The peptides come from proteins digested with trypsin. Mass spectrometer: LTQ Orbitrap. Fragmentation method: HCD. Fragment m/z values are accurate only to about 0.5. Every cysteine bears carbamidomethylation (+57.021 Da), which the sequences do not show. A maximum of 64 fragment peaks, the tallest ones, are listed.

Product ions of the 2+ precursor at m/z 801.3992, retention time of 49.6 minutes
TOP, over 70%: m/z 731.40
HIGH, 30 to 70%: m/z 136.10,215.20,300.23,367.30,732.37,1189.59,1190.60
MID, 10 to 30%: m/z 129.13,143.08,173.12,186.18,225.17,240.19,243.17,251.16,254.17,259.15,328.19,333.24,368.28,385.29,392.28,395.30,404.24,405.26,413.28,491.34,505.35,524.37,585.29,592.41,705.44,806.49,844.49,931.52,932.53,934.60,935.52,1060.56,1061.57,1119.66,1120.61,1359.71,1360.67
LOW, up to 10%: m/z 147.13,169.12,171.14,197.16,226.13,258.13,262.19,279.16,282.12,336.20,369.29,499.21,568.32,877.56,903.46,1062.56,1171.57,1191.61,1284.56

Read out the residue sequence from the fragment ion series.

The neutral mass calculated from the precursor m/z 801.3992 and charge 2+ is 1600.784 Da.

The y-ion series, read from the C-terminus, with a start of 19.018 (water plus a proton):
y1 147.13: +128.11 = K/Q
y2 262.19: +115.06 = D
y3 333.24: +71.05 = A
y4 404.24: +71.00 = A
y5 505.35: +101.11 = T
y7 731.40: +226.05 = a gap that fits E + P, or L/I + L/I (order open)
y8 844.49: +113.09 = L/I
y9 931.52: +87.03 = S
y10 1060.56: +129.04 = E
y11 1189.59: +129.03 = E
y13 1359.71: +170.12 = a gap that fits A + V, or G + L/I (order open)
The whole peptide (MH+) lies 242.08 above the last y ion, matching a gap that fits E + L/I, or K/Q + N (order open)

b-ion series, N-terminus onward, starting at 1.007 (a proton):
b2 243.17: +242.16 = a gap that fits E + L/I, or K/Q + N (order open)
b3 300.23: +57.06 = G
b4 413.28: +113.05 = L/I

So far the sequence reads [242.16 Da]GLEESL[226.05 Da]TAAD(K/Q), with masses in place of the unread parts. I and L are not distinguished.

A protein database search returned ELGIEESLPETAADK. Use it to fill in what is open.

EL weighs 242.127, for the gap of 242.16.
PE weighs 226.095, for the gap of 226.05.
The whole peptide comes to 1600.783 Da, against 1600.784 measured.

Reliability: confident
Peak annotations: y7 731.40; b3 300.23; y11 1189.59; a2 215.20; y7 isotope 732.37; y11 isotope 1190.60; b2-H2O 225.17; y9 931.52; y10 1060.56; b2 243.17; y1-H2O 129.13; y10 isotope 1061.57; y9 isotope 932.53; y8 844.49; y5 505.35; a4 385.29; b4-H2O 395.30; y13 1359.71; y4 404.24; b5-H2O 524.37; y13 isotope 1360.67; b4 413.28; y3 333.24; y11-H2O 1171.57; y2 262.19; y1 147.13; b3-H2O 282.12